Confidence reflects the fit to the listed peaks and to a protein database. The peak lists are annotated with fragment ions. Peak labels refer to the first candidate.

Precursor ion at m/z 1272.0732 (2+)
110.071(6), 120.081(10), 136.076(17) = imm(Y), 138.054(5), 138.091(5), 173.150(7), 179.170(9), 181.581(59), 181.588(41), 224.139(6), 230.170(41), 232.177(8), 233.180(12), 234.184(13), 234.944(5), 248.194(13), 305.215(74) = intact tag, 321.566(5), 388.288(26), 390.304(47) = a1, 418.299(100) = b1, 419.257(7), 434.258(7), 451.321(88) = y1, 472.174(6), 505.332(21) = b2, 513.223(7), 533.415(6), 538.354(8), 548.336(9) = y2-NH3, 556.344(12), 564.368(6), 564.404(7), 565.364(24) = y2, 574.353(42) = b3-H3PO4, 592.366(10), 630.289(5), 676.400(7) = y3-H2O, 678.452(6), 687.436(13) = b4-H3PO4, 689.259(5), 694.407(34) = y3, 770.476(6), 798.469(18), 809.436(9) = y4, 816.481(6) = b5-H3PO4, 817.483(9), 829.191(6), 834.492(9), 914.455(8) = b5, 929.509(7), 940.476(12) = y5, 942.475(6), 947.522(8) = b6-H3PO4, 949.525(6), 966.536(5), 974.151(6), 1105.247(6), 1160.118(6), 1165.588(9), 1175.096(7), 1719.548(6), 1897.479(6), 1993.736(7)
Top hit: [TMTpro]-ISS[Phospho]IEMVS[Phospho]YEMDENK[TMTpro]
Match confidence: 0.70
Other candidates: [TMTpro]-ISS[Phospho]IEMVSY[Phospho]EMDENK[TMTpro] - 0.25
Source protein: glutamate--cysteine ligase (PF3D7_0918900, Q8I2W4)

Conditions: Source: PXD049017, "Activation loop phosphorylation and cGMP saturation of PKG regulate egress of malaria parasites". The sample is from Plasmodium falciparum 3D7. Sample details: strain: 3D7; material: schizonts; treatment: compound 2 for 2 h then washout for 15 min; extract: phosphopeptides (SMOAC TiO2 and Fe-NTA), high pH reversed-phase fraction; tmt mix: PKG-GFP control, pkg T695A and pkg T695E lines (rapamycin treated), 3 biological x 2 technical replicates; fraction: 4. The proteins had been digested by trypsin. Acquisition details: instrument Orbitrap Eclipse, fragmentation HCD.